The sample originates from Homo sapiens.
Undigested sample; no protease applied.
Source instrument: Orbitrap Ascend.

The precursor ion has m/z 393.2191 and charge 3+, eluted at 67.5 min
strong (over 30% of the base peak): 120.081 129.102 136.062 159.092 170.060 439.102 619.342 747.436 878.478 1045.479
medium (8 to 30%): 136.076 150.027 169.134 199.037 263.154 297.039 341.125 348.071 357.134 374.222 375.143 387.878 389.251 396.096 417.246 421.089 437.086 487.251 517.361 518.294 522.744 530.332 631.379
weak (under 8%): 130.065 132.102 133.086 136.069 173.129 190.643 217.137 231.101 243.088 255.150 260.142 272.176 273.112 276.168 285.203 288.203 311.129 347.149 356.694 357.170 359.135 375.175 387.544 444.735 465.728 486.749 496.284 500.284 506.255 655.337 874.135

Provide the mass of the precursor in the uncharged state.
1176.635 Da, obtained as 3 × (m/z − 1.00728).

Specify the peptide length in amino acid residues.
9 amino acid residues.

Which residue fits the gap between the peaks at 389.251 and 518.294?
The interval measures 129.043 and matches glutamate (E), residue mass 129.043.

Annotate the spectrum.
132.102  y1
288.203  y2
389.251  y3
518.294  y4
619.342  y5
747.436  y6
374.222  y6^2
878.478  y7
496.284  y8^2
500.284  y4-H2O
272.176  a2
387.544  precursor-NH3^3
159.092  imm(W)

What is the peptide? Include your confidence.
WLMKTETRL
How sure: near certain

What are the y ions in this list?
y1, y2, y3, y4, y5, y6, y7 and y8.

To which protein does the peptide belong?
TPR and ankyrin repeat-containing protein 1 (TRANK1, O15050), residues 2881 to 2889.

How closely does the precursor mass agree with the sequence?
m/z (calc) = 393.2181; error = +2.5 ppm.